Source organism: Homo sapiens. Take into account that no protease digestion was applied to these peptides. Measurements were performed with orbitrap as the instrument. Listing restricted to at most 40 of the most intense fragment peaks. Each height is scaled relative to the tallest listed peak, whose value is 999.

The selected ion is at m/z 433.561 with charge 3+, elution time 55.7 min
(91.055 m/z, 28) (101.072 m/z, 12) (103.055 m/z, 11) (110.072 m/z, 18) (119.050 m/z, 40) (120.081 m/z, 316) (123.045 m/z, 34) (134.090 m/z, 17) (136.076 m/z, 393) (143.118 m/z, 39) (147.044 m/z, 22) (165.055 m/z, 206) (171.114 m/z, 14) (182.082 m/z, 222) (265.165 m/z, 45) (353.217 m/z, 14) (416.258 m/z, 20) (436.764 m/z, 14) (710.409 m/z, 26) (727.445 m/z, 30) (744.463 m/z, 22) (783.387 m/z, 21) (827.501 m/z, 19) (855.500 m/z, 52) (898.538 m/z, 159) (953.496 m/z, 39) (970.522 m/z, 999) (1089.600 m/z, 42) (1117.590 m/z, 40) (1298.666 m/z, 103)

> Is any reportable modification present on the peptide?
Nope.

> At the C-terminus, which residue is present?
The residue is tyrosine (Y).

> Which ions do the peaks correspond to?
182.082 (y1) | 171.114 (b2) | 727.445 (b6) | 855.500 (b7) | 970.522 (b8) | 1117.590 (b9) | 710.409 (b6-NH3) | 953.496 (b8-NH3) | 143.118 (a2) | 827.501 (a7) | 1089.600 (a9) | 1298.666 (prec) | 101.072 (immonium Q) | 120.081 (immonium F) | 136.076 (immonium Y)

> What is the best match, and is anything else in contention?
1. AVRRPFQDFY [almost certain]

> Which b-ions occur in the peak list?
b2, b6, b7, b8 and b9.

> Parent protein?
Unconventional myosin-X (MYO10, Q9HD67), residues 674 to 683.

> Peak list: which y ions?
y1.